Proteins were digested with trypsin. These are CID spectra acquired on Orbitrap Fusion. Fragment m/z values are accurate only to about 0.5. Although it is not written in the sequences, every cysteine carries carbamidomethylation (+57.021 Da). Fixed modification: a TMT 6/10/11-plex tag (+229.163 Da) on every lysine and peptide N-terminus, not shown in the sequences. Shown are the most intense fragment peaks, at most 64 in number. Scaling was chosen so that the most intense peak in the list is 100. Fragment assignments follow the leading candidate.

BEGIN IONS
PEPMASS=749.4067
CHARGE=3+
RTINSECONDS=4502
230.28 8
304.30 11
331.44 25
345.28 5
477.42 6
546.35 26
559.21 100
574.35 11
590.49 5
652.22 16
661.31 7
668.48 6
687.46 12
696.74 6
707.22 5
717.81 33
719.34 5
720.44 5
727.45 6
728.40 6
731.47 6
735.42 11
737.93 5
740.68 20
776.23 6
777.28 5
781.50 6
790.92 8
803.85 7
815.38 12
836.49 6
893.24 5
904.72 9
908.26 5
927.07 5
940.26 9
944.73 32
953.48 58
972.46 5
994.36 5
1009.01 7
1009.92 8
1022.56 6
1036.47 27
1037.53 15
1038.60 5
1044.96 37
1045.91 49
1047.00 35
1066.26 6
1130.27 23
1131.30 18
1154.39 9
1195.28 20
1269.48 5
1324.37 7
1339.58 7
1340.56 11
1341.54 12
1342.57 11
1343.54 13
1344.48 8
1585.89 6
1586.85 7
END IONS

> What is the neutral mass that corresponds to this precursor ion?
Using (m/z − 1.00728) × 3, the mass is 2245.198 Da.

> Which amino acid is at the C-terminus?
Arginine, i.e. R.

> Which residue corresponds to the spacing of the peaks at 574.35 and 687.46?
The residue matching the gap of 113.11 is leucine or isoleucine (L/I), residue mass 113.08.

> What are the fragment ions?
304.30 y2, 661.31 y3, 559.21 y7²⁺, 652.22 y9²⁺, 944.73 y14²⁺, 574.35 b3, 687.46 b4, 815.38 b5, 1585.89 b12, 1036.47 b14²⁺, 546.35 a3, 331.44 y3²⁺ or a1, 1586.85 b12 iso1

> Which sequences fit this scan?
ESQLQEADLQVDKER - 0.99

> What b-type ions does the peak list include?
b3, b4, b5, b12 and b14.

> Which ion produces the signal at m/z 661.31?
The ion observed at m/z 661.31 is y3. It represents the last 3 residues (KER), charge 1+.